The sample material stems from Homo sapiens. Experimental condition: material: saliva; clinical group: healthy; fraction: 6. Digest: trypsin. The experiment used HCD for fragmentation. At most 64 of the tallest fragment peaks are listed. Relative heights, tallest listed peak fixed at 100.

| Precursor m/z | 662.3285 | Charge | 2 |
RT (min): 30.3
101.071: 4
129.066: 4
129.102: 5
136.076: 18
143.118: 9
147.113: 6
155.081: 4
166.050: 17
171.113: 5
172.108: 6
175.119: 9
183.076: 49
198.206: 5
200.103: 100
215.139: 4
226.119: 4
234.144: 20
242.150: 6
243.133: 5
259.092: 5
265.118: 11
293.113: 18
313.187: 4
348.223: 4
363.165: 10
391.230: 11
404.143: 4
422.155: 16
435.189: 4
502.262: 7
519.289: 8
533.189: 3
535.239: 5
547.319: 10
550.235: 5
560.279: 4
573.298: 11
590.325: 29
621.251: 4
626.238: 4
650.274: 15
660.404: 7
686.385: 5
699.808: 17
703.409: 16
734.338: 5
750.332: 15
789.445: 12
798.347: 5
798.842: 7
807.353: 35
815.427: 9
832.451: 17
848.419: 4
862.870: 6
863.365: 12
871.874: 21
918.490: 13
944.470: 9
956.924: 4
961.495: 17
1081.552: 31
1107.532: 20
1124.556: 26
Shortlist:
1. AQYEEIAQ(deam)RSK, confident
Mods: deamidation on Q8 | Formula: C56H90N16O21 | Calculated mass: 1322.6466 Da | Mass error: -3.2 ppm | Observed mass: 1322.642 Da
Interpreted peaks: {"y(1)": 147.113, "y(2)": 234.144, "y(4)": 519.289, "y(5)": 590.325, "y(6)": 703.409, "y(7)": 832.451, "y(8)": 961.495, "y(9)": 1124.556, "b(2)": 200.103, "b(3)": 363.165, "b(5)": 621.251, "b(6)": 734.338, "y(1)-18": 129.102, "y(4)-17": 502.262, "y(5)-17": 573.298, "y(6)-17": 686.385, "y(7)-17": 815.427, "y(8)-17": 944.470, "y(9)-17": 1107.532, "b(2)-17": 183.076, "a(2)": 172.108, "EI-28 internal": 215.139, "EI internal": 243.133, "EE internal": 259.092, "YE-28 internal": 265.118, "YE internal": 293.113, "YEE-18 internal": 404.143, "YEE internal": 422.155, "YEEI internal": 535.239, "immonium Q": 101.071, "immonium Y": 136.076}